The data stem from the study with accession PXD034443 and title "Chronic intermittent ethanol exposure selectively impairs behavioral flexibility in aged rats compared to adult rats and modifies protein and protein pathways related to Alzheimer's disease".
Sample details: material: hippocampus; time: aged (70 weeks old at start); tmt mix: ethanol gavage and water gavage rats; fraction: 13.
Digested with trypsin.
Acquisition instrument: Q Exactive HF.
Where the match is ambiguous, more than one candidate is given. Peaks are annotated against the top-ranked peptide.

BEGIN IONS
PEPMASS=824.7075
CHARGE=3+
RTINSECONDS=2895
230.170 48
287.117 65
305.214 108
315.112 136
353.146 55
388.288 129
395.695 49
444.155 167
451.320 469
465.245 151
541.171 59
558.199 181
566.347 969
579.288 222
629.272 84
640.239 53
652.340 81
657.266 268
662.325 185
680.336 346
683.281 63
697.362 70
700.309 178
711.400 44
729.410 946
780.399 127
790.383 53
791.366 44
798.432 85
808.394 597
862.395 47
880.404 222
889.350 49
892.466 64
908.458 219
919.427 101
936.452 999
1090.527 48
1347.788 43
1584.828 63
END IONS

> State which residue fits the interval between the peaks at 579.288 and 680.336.
Difference 101.048, in line with threonine (T) (residue mass 101.048).

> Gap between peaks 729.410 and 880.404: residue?
Gap: 150.994 | Match: cysteine (C) with trioxidation | Residue mass: 150.994

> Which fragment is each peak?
{"b(5)": 936.452, "y(2)": 566.347, "y(3)": 729.410, "b(4)": 808.394, "y(1)": 451.320, "b(3)": 680.336, "internal-PGC(cam)ENV": 657.266, "y(4)": 880.404, "b(2)": 579.288, "a(5)": 908.458, "b(3)-H2O": 662.325, "internal-PGC(cam)EN": 558.199, "internal-PGC(cam)E": 444.155, "b(1)": 465.245, "internal-PGC(cam)": 315.112, "a(4)": 780.399, "cleaved tag": 305.214, "b(5)-NH3": 919.427, "a(3)": 652.340, "y(8)-NH3++": 683.281, "b(4)-H2O": 790.383, "b(7)": 1090.527, "y(4)-H2O": 862.395, "y(3)-H2O": 711.400, "b(4)-NH3": 791.366}

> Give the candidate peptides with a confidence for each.
(tmtpro)-C(cam)NTQQPGC(cam)ENVC(triox)YDK(tmtpro), 0.90

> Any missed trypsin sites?
Missed sites: 0.